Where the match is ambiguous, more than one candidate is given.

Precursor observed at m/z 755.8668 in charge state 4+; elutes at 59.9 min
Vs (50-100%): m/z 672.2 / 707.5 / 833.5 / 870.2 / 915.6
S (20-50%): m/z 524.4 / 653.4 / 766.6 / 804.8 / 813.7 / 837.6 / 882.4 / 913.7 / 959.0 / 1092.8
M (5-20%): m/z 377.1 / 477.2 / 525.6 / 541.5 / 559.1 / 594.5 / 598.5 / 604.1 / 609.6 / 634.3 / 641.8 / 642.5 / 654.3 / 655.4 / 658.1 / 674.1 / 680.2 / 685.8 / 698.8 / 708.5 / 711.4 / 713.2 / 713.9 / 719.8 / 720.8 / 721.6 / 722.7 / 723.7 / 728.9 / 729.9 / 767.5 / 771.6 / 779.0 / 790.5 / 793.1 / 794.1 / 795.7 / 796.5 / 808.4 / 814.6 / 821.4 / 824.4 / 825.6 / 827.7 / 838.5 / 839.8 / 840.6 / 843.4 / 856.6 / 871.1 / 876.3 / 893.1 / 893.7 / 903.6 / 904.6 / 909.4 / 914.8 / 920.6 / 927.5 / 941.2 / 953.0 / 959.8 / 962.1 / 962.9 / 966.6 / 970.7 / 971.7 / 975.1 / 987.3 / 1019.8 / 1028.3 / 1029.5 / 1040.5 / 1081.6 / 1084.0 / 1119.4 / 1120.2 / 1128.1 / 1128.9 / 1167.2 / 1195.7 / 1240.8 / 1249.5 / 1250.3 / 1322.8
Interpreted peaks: {"524.4": "y4", "525.6": "y4 isotope", "541.5": "b11++ or y9++", "594.5": "b6", "598.5": "b13++ or y10++", "653.4": "y5", "654.3": "y5 isotope", "672.2": "b14++", "707.5": "b15++", "766.6": "y6", "767.5": "y6 isotope", "790.5": "b24+++", "804.8": "y14++ or b17-H2O++", "813.7": "b17++", "833.5": "b25+++", "837.6": "y7 or b9", "870.2": "b18++", "882.4": "b26+++", "904.6": "b19-H2O++ or y16-H2O++", "913.7": "y16++ or b19++", "966.6": "y8", "970.7": "y18++ or b20++", "1028.3": "b21++", "1081.6": "y9 or b11", "1092.8": "y20++ or b22++", "1128.1": "b23++", "1195.7": "y10 or b13", "1249.5": "b25++", "1322.8": "b26++"}
First choice: KAGHVTSVGDEGGFAPDLSNDEALEFVMK
Match confidence: 99%
Modified residues: none; Chemical formula: C131H202N34O46S; Calculated monoisotopic mass: 3019.4233 Da; Error: +4.9 ppm; Cleavages seen: 10 of 28; From protein: phosphopyruvate hydratase (eno29, Q9LEK6); Observed mass: 3019.438 Da

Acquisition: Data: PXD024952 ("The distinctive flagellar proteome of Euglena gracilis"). Sample: Euglena gracilis. Conditions of this sample: strain: Z1; medium: Hutner's medium; material: flagellar fraction. The proteins underwent trypsin digestion. Setup: LTQ Orbitrap Velos, CID. Fragment m/z values are accurate only to about 0.5.